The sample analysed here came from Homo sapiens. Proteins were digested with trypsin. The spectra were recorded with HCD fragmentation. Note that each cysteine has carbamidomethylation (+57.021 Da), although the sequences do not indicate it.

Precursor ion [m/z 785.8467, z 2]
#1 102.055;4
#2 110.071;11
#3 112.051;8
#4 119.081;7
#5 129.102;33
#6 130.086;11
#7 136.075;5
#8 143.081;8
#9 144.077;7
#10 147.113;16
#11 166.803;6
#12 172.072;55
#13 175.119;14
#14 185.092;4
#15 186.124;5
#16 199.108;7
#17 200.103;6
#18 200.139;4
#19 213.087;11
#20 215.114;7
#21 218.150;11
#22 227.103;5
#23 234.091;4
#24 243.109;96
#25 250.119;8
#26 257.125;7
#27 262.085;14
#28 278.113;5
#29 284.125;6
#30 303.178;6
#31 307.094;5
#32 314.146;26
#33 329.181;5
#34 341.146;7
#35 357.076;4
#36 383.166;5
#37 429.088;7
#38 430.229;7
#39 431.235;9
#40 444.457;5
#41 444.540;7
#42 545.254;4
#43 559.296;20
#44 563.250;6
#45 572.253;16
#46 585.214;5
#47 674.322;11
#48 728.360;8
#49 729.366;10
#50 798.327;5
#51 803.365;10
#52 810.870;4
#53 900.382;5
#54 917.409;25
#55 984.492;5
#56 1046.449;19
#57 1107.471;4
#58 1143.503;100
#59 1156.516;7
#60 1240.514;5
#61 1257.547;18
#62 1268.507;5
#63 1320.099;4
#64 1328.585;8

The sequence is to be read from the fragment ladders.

Precursor record: m/z 785.8467 | charge 2+ | neutral mass 1569.679 Da.

y series, read from the C-terminus, starting from water plus a proton (19.018):
y1 175.119: +156.101 = R
y2 303.178: +128.059 = Q
y3 431.235: +128.057 = Q
y4 559.296: +128.061 = Q
y5 674.322: +115.026 = D
y6 803.365: +129.043 = E
y7 917.409: +114.044 = N
y8 1046.449: +129.040 = E
y9 1143.503: +97.054 = P
y10 1257.547: +114.044 = N
y11 1328.585: +71.038 = A
Gap from the last y ion to MH+: 242.10 = a gap consistent with N + Q

b ions read from the N-terminal end; the starting point is a proton (1.007):
b2 172.072: +171.065 = a gap consistent with G + N
b3 243.109: +71.037 = A
b4 314.146: +71.037 = A
b? 1268.507: +954.361 = residues left unassigned
MH+ minus water minus the last b ion: 284.17 = a gap consistent with Q + R

Partial sequence: [171.065 Da]AANPENEDQQQR.

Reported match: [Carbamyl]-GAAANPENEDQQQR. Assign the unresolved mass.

[Carbamyl]-GA weighs 171.064, for the gap of 171.065.
Its calculated mass is 1569.677 Da, and the precursor gives 1569.679.

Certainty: confident
Annotated peaks: 175.12 -> y1; 303.18 -> y2; 431.24 -> y3; 559.30 -> y4; 674.32 -> y5; 803.37 -> y6; 917.41 -> y7; 1046.45 -> y8; 1143.50 -> y9; 572.25 -> y9^2+; 1257.55 -> y10; 1328.59 -> y11; 172.07 -> b2; 243.11 -> b3; 314.15 -> b4; 1268.51 -> b12; 900.38 -> y7-17; 563.25 -> y9-18^2+; 1240.51 -> y10-17; 144.08 -> a2; 215.11 -> a3; 143.08 -> AA internal; 199.11 -> PE-28 internal; 227.10 -> PE internal; 257.13 -> QQ internal; 341.15 -> NPE internal; 585.21 -> PENED internal; 102.06 -> E immonium